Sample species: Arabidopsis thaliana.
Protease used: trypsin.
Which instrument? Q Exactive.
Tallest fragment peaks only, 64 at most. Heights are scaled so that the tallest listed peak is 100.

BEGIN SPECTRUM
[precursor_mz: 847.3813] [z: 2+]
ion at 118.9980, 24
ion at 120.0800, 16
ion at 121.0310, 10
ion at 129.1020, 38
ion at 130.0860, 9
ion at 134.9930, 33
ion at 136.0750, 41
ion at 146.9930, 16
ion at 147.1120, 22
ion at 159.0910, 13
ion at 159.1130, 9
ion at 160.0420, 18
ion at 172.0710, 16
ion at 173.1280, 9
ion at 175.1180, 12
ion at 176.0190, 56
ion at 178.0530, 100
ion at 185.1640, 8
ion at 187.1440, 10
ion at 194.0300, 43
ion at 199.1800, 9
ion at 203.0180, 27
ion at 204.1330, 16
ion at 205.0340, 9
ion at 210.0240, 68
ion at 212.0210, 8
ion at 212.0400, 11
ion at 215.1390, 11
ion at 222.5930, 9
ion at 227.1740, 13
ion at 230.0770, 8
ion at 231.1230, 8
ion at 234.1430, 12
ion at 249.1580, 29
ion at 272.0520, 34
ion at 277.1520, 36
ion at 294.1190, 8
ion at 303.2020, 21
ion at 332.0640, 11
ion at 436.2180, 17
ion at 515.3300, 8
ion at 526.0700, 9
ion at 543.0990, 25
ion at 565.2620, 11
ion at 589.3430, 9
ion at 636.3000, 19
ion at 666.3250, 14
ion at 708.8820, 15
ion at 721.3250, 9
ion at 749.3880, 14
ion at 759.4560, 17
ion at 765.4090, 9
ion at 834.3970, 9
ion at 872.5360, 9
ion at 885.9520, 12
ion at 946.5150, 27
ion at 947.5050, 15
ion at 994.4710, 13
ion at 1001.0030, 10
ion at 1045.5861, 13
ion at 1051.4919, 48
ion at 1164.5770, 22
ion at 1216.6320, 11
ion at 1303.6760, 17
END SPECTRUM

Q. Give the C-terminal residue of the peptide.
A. That is lysine (K).

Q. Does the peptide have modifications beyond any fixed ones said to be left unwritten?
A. None to report.

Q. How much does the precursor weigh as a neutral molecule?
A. Mass (neutral) 1692.748 Da, computed as (m/z − 1.00728) × 2.

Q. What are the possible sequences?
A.
- GNNDEIGNMIAEAMSK - confident, 99%

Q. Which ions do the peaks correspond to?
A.
147.1120 → y1
234.1430 → y2
436.2180 → y4
565.2620 → y5
636.3000 → y6
749.3880 → y7
994.4710 → y9
1051.4919 → y10
1164.5770 → y11
172.0710 → b2
129.1020 → y1-H2O
130.0860 → y1-NH3

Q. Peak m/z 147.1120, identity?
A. m/z 147.1120: y1, the last residue (K), charge 1+.

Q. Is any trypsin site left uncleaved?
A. Missed cleavages: none.